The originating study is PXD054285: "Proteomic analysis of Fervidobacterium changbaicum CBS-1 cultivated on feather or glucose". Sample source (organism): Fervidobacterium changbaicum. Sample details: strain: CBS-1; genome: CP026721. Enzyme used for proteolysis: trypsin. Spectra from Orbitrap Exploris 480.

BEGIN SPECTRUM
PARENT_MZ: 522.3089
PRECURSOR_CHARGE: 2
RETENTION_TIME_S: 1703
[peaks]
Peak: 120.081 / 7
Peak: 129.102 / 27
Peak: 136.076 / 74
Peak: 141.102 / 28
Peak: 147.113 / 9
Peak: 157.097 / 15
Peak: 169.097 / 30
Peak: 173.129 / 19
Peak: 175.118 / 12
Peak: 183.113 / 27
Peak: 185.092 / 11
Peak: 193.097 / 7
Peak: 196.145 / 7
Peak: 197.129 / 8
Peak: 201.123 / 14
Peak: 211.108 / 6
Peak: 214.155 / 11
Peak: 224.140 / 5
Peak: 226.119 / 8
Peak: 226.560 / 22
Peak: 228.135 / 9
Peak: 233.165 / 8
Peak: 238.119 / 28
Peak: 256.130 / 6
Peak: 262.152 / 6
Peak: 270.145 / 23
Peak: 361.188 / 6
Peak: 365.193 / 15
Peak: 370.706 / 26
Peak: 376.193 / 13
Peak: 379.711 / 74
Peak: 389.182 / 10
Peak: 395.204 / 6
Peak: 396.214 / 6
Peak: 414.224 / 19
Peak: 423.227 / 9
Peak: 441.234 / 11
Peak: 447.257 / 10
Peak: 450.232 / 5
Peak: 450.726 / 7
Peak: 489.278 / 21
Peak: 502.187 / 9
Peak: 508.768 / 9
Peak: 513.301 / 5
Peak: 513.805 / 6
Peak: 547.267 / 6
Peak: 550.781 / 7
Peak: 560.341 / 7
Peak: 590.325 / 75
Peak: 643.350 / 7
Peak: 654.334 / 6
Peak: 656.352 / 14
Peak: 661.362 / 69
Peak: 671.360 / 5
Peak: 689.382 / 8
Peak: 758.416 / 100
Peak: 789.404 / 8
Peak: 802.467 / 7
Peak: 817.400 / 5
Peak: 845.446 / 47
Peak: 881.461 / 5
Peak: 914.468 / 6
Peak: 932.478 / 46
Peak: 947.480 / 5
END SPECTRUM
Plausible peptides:
1. QIIEIDGKK [probable]
Mods: none
Precursor mass error: +0.9 ppm
Backbone bonds with an ion: 5 of 8
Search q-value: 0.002
From protein: Acetate CoA-transferase subunit alpha (CBS1_00055, A0ABX5QPI7)
Protein positions: 130-138
Species: Fervidobacterium changbaicum
Order not fixed by the main ion series: Q1-I2, D6-K8
Assigned peaks: y1-H2O (129.10), y1 (147.11), a2 (214.16), b2-H2O (224.14), y4 (447.26), prec-H2O++ (513.30), prec-H2O++ iso1 (513.81), y5 (560.34), y6 (689.38), y7 (802.47)
Looks chimeric with: LSSPATLNSR/2 at m/z 523.28, with y1 (175.12), b2 (201.12), y2 (262.15), y3 (376.19), y4 (489.28), y5 (590.33), y6 (661.36), y7 (758.42), y8 (845.45), y9 (932.48)